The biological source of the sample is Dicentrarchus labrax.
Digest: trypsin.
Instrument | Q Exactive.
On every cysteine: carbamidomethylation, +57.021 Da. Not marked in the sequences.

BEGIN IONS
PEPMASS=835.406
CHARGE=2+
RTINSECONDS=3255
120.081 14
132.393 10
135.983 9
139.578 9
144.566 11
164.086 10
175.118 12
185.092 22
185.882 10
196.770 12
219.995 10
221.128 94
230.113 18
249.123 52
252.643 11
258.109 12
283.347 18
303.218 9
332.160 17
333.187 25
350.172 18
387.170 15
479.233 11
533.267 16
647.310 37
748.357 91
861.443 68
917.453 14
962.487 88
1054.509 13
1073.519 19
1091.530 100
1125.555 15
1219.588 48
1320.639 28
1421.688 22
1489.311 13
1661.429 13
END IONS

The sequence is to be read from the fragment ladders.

Precursor m/z 835.406 at 2+ works out to 1668.797 Da neutral mass.

The y series is read from the C-terminus and starts from water plus a proton (19.018):
y1 175.118: +156.100 = R
y3 333.187: +158.069 = maybe A + S, or G + T; order not shown
y5 533.267: +200.080 = maybe A + E; order not shown
y6 647.310: +114.043 = N
y7 748.357: +101.047 = T
y8 861.443: +113.086 = L/I
y9 962.487: +101.044 = T
y10 1091.530: +129.043 = E
y11 1219.588: +128.058 = Q
y12 1320.639: +101.051 = T
y13 1421.688: +101.049 = T
From: last y ion; to: whole peptide (MH+); difference: 248.12 = maybe F + T; order not shown

b series, N-terminal end first, starting from the mass of a proton (1.007):
b2 249.123: +248.116 = maybe F + T; order not shown
b3 350.172: +101.049 = T

That gives [gap 248.116]TTQETLTN[gap 200.080][gap 158.069]R; these steps do not settle the rest. L = Leu or Ile.

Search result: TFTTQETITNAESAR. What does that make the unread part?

TF accounts for the 248.116 gap (calc. 248.116).
AE accounts for the 200.080 gap (calc. 200.080).
SA accounts for the 158.069 gap (calc. 158.069).
Calculated mass 1668.795 Da; observed 1668.797 Da.

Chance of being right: 0.99
Marked peaks: y10 (1091.530) | a2 (221.128) | y7 (748.357) | y9 (962.487) | y8 (861.443) | b2 (249.123) | y11 (1219.588) | y6 (647.310) | y12 (1320.639) | y3 (333.187) | y13 (1421.688) | y10-H2O (1073.519) | b3 (350.172) | internal TQ (230.113) | b3-H2O (332.160) | y5 (533.267) | imm(F) (120.081) | y1 (175.118) | internal QE (258.109)